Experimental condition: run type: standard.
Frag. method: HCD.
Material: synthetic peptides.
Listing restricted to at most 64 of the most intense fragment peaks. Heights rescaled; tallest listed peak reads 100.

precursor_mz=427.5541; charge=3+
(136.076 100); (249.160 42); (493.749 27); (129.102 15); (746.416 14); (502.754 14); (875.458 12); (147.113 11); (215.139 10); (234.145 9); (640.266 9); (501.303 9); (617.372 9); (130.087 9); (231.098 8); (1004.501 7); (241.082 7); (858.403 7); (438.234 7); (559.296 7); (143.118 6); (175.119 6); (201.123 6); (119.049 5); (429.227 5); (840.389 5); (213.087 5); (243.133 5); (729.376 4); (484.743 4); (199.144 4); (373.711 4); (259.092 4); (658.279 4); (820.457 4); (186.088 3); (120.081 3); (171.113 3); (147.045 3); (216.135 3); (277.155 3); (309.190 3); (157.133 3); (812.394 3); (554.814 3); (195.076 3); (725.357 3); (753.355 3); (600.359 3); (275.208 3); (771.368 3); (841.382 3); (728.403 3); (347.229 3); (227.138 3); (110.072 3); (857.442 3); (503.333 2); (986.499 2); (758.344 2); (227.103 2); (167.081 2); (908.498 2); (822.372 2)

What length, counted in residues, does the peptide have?
10 residues in total.

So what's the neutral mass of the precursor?
Computed: 1279.640 Da. Method: (m/z − 1.00728) × 3.

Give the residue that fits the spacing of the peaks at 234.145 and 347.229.
Difference 113.084, in line with leucine or isoleucine (L/I) (residue mass 113.084).

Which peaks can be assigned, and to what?
| m/z | ion |
|---|---|
| 129.102 | y1-H2O |
| 130.087 | y1-NH3 |
| 136.076 | Y immonium |
| 147.113 | y1 |
| 201.123 | int LS |
| 215.139 | int IE-CO |
| 216.135 | y2-H2O |
| 231.098 | int EE-CO |
| 234.145 | y2 |
| 241.082 | int EE-H2O |
| 243.133 | int IE |
| 249.160 | a2 |
| 259.092 | int EE |
| 277.155 | b2 |
| 309.190 | y5 2+ |
| 347.229 | y3 |
| 373.711 | y6 2+ |
| 429.227 | y7-H2O 2+ |
| 438.234 | y7 2+ |
| 493.749 | y8-H2O 2+ |
| 502.754 | y8 2+ |
| 503.333 | y4 |
| 559.296 | y9 2+ |
| 617.372 | y5 |
| 728.403 | y6-H2O |
| 746.416 | y6 |
| 857.442 | y7-H2O |
| 875.458 | y7 |
| 986.499 | y8-H2O |
| 1004.501 | y8 |

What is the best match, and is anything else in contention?
YIEEENRLSK (prob. 0.99)

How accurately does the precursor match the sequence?
Theory gives m/z 427.5542; the error is then -0.3 ppm.